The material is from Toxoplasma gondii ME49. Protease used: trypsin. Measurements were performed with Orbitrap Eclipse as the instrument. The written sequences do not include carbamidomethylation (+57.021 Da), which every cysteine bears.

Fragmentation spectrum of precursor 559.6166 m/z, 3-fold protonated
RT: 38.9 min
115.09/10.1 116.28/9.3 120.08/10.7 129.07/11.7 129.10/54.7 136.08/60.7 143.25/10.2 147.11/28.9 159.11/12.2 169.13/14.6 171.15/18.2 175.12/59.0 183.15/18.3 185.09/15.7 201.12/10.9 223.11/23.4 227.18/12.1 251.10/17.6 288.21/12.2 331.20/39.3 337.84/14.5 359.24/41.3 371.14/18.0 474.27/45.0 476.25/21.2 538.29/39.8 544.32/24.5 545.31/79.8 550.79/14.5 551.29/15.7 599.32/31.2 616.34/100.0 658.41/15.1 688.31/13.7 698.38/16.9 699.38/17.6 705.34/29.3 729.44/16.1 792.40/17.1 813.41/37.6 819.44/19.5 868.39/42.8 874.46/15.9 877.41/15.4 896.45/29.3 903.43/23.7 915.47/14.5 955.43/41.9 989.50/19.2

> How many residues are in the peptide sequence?
15 amino acid residues.

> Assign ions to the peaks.
y1 175.12, y3 359.24, y4 474.27, parent-CH4SO+++ 538.29, y5 545.31, b5 599.32, y6 616.34, b6 698.38, y7-CH4SO 699.38, b7 813.41, b8-H2O 896.45

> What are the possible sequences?
KIQNDVDTM(+15.99)AADALR (99%)

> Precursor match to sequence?
Error in ppm: +4.8 (calculated m/z 559.6139).

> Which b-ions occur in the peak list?
b5, b6 and b7.

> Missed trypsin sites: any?
1 (after K1).

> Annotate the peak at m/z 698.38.
The peak at m/z 698.38 is the ion b6, which here means the first 6 residues (KIQNDV), charge 1+.